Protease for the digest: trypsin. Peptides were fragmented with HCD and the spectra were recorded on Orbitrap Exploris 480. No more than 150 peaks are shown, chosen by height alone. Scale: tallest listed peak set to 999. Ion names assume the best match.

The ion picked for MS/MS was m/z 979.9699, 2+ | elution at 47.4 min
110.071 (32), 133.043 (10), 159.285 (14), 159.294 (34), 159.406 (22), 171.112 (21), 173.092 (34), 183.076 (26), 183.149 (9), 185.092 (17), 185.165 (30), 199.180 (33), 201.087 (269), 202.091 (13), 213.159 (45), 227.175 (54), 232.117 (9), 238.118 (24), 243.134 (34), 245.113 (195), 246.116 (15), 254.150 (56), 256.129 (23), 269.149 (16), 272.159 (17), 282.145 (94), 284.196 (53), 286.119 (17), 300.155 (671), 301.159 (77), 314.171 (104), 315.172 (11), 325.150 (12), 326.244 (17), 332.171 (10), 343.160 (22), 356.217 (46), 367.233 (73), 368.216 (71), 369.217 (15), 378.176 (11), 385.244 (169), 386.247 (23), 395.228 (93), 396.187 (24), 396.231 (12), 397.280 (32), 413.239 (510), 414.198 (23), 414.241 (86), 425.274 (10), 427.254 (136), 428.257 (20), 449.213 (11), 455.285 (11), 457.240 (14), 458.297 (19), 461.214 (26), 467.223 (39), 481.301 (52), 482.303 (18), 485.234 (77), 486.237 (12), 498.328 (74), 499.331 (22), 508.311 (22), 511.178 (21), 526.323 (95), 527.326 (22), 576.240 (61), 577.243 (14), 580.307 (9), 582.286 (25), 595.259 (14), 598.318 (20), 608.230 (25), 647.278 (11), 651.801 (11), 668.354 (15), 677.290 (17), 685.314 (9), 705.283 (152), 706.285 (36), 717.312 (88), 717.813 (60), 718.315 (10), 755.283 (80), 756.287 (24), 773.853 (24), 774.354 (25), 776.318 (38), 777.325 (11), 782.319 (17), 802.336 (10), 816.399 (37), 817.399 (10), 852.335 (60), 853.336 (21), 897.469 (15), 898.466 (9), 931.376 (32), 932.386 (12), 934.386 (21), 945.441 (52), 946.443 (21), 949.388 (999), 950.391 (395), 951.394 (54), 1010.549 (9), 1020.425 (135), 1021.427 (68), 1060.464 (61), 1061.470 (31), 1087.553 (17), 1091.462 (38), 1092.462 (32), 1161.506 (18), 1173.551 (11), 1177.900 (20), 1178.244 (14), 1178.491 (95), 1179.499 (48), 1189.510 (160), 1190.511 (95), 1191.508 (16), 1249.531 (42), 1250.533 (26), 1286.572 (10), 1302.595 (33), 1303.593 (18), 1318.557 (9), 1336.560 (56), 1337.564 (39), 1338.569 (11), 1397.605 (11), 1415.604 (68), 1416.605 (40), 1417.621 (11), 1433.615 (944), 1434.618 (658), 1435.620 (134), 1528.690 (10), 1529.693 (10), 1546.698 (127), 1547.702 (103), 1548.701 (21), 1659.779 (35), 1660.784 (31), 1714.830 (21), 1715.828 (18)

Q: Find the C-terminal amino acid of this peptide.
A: E (glutamate).

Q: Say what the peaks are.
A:
mz,ion
110.071,H immonium
171.112,internal AV
173.092,a2
183.076,b2-H2O
185.092,internal PS
185.165,internal VI-CO
199.180,internal IL-CO
201.087,b2
202.091,b2 13C
213.159,internal VI
227.175,internal IL
238.118,internal PSA-H2O
245.113,y2
246.116,y2 13C
256.129,internal PSA
272.159,a3
282.145,b3-H2O
284.196,internal AVI
300.155,b3
301.159,b3 13C
326.244,internal VIL
332.171,internal PPH
343.160,internal PSAS
385.244,a4
386.247,a4 13C
395.228,b4-H2O
396.231,b4-H2O 13C
397.280,internal AVIL
413.239,b4
414.198,internal PSASA
414.241,b4 13C
461.214,internal PPHE
485.234,internal PSASAA
486.237,internal PSASAA 13C
498.328,a5
499.331,a5 13C
508.311,b5-H2O
511.178,internal HEDE
526.323,b5
527.326,b5 13C
576.240,internal PPHED
577.243,internal PPHED 13C
608.230,internal PHEDE
705.283,internal PPHEDE
706.285,internal PPHEDE 13C
717.312,y14^2
717.813,y14^2 13C
718.315,y14^2 13C2
755.283,y6
756.287,y6 13C
773.853,y15^2
774.354,y15^2 13C
852.335,y7
853.336,y7 13C
931.376,y8-H2O
932.386,y8-H2O 13C
949.388,y8
950.391,y8 13C
951.394,y8 13C2
1010.549,b11
1020.425,y9
1021.427,y9 13C
1091.462,y10
1092.462,y10 13C
1178.491,y11
1179.499,y11 13C
1249.531,y12
1250.533,y12 13C
1318.557,y13-H2O
1336.560,y13
1337.564,y13 13C
1338.569,y13 13C2
1415.604,y14-H2O
1416.605,y14-H2O 13C
1433.615,y14
1434.618,y14 13C
1435.620,y14 13C2
1528.690,y15-H2O
1529.693,y15-H2O 13C
1546.698,y15
1547.702,y15 13C
1548.701,y15 13C2
1659.779,y16
1660.784,y16 13C
1714.830,b17
1715.828,b17 13C

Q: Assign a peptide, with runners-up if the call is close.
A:
1) EAVILPSASAAPPHEDEPE	confident, 99%

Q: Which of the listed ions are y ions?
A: y2, y6, y7, y8, y9, y10, y11, y12, y13, y14, y15 and y16.